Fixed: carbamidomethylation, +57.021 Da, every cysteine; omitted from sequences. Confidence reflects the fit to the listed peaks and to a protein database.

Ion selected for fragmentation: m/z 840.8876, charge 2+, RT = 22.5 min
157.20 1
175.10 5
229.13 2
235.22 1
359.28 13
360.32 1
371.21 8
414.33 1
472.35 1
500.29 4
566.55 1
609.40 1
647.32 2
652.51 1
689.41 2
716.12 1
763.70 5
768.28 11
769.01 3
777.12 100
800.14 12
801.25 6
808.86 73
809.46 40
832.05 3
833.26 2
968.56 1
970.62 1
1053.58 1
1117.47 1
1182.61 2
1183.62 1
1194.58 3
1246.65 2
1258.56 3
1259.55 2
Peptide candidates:
1) RVDEM[+15.9949]PM[+15.9949]TQSDIAR, probability 0.90
Mods: oxidation on M5 and oxidation on M7
Precursor mass error: -0.0 ppm
Explained intensity: 12%
Organism: Mycolicibacterium smegmatis
Measured neutral mass: 1679.761 Da
Labelled peaks: y1 (175.10), y3 (359.28), y6 (689.41), b3 (371.21), b4 (500.29), b5 (647.32), prec-H2O²⁺ (832.05), y3 isotope (360.32)

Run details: The sample comes from Mycolicibacterium smegmatis. Sample details: material: whole cells; medium: Middlebrook 7H9; time: mid-exponential phase (OD600 0.8); genotype: nagA deletion mutant. Proteins were proteolysed with trypsin. The mass spectrometer was Orbitrap Fusion. MS2 resolution: low (0.5 m/z tolerance).